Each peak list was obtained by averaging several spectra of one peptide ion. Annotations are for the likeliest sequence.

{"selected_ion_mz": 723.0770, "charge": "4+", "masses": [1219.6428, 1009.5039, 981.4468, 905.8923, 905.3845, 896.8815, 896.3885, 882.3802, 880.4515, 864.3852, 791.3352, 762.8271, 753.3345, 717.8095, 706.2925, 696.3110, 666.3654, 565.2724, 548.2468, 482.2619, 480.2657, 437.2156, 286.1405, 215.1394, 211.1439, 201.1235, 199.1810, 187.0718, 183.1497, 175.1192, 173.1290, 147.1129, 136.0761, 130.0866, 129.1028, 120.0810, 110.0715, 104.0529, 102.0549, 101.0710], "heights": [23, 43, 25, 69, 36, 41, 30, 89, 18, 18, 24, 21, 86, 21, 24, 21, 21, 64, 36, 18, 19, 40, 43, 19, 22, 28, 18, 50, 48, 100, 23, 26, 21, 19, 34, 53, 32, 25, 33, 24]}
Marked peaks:
y1 175.1192
y7 882.3802
y6 753.3345
y4 565.2724
F immonium 120.0810
b2 187.0718
b3 286.1405
y3 437.2156
y4-NH3 548.2468
a1 102.0549
int TV 201.1235
M immonium 104.0529
y8 981.4468
Q immonium 101.0710
int TV-CO 173.1290
y5 696.3110
int IT 215.1394
b5-H2O 482.2619
Call: EGVITVEEGSGLENELDVVEGMQFDR with a potassium ion in place of a proton (+37.956 Da) (unlocalised) (highly likely, 90%)

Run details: This sample is of Escherichia coli origin. The fragmentation method was HCD.